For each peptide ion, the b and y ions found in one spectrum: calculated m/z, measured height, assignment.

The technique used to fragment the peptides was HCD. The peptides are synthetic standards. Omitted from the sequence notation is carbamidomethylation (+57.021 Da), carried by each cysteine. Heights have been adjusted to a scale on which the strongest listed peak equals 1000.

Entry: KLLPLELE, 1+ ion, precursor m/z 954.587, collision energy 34
148.060 : 100 (y1)
242.186 : 30 (b2)
261.145 : 80 (y2)
355.270 : 230 (b3)
390.187 : 90 (y3)
452.323 : 50 (b4)
503.271 : 40 (y4)
565.407 : 120 (b5)
600.324 : 1000 (y5)
694.450 : 250 (b6)
713.408 : 180 (y6)
807.534 : 190 (b7)

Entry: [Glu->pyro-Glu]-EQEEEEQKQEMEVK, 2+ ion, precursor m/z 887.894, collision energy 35
147.113 : 640 (y1)
240.098 : 1000 (b2)
246.181 : 660 (y2)
369.140 : 650 (b3)
375.224 : 150 (y3)
498.183 : 450 (b4)
506.264 : 320 (y4)
574.784 : 50 (y9++)
627.226 : 180 (b5)
635.307 : 240 (y5)
639.306 : 70 (y10++)
703.827 : 60 (y11++)
756.268 : 130 (b6)
763.365 : 280 (y6)
768.348 : 60 (y12++)
884.327 : 50 (b7)
891.460 : 350 (y7)
1019.519 : 170 (y8)
1140.480 : 130 (b9)
1148.562 : 160 (y9)
1269.523 : 240 (b10)
1277.604 : 130 (y10)
1406.647 : 50 (y11)
1529.606 : 70 (b12)

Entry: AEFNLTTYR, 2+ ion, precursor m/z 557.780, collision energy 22
175.119 : 50 (y1)
201.087 : 630 (b2)
338.182 : 80 (y2)
348.155 : 160 (b3)
439.230 : 240 (y3)
457.740 : 560 (y7++)
462.198 : 100 (b4)
522.261 : 60 (y8++)
540.278 : 1000 (y4)
575.282 : 210 (b5)
653.362 : 330 (y5)
676.330 : 40 (b6)
767.405 : 450 (y6)
914.473 : 750 (y7)

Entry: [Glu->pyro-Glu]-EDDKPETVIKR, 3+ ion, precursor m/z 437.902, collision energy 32
175.119 : 360 (y1)
208.653 : 140 (y3++)
227.066 : 50 (b2)
258.187 : 80 (y4++)
303.214 : 440 (y2)
308.711 : 110 (y5++)
342.093 : 20 (b3)
373.232 : 20 (y6++)
399.169 : 20 (b7++)
416.298 : 1000 (y3)
421.758 : 430 (y7++)
470.188 : 90 (b4)
485.806 : 40 (y8++)
515.366 : 300 (y4)
567.241 : 70 (b5)
616.414 : 230 (y5)
696.284 : 220 (b6)
745.457 : 80 (y6)
797.331 : 140 (b7)
842.509 : 40 (y7)
896.400 : 30 (b8)

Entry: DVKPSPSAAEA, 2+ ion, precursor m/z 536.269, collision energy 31
215.103 : 186 (b2)
219.098 : 288 (y2)
290.135 : 102 (y3)
343.198 : 68 (b3)
356.187 : 51 (b7++)
391.706 : 254 (b8++)
427.224 : 169 (b9++)
527.282 : 169 (b5)
545.257 : 119 (y6)
711.367 : 305 (b7)
729.341 : 169 (y8)
782.404 : 932 (b8)
853.441 : 1000 (b9)
857.436 : 203 (y9)
982.484 : 85 (b10)

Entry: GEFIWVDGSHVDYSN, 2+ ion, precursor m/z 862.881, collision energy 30
133.061 : 100 (y1)
187.071 : 250 (b2)
220.093 : 120 (y2)
334.140 : 1000 (b3)
383.156 : 20 (y3)
447.224 : 180 (b4)
633.303 : 150 (b5)
639.773 : 10 (y11++)
732.372 : 50 (b6)
734.310 : 80 (y6)
821.342 : 40 (y7)
878.364 : 140 (y8)
993.391 : 340 (y9)
1092.459 : 290 (y10)
1227.579 : 10 (b11)
1278.539 : 410 (y11)
1342.606 : 50 (b12)
1391.623 : 50 (y12)
1505.670 : 20 (b13)